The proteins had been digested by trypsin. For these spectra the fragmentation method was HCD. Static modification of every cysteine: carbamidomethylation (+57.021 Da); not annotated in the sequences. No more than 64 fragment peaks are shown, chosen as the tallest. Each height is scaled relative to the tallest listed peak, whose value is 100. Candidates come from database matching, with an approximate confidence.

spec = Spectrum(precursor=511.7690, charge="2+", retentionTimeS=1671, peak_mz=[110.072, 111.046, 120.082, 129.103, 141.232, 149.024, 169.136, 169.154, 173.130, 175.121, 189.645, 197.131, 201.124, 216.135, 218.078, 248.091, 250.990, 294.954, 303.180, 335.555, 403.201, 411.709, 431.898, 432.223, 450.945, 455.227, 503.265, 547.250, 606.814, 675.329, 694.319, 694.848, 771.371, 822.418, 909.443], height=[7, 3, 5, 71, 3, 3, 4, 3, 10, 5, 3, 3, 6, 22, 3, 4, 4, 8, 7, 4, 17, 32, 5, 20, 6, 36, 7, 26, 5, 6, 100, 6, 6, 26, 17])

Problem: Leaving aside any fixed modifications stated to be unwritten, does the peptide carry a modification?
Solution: No, there is none to report.

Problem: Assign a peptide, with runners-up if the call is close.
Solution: {"LSKFDEQR": "99%"}

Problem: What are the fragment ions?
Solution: y1 = 175.121; y2 = 303.180; y3 = 432.223; y4 = 547.250; y5 = 694.319; y6 = 822.418; y6++ = 411.709; y7 = 909.443; y7++ = 455.227; b2 = 201.124; y6-NH3++ = 403.201; a2 = 173.130; int. SK = 216.135; imm(F) = 120.082

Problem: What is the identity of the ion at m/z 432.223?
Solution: The ion y3 gives the peak at m/z 432.223; it corresponds to the last 3 residues (EQR), charge 1+.

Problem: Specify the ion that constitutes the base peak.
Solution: m/z 694.319 is labelled y5, which refers to the last 5 residues (FDEQR), charge 1+.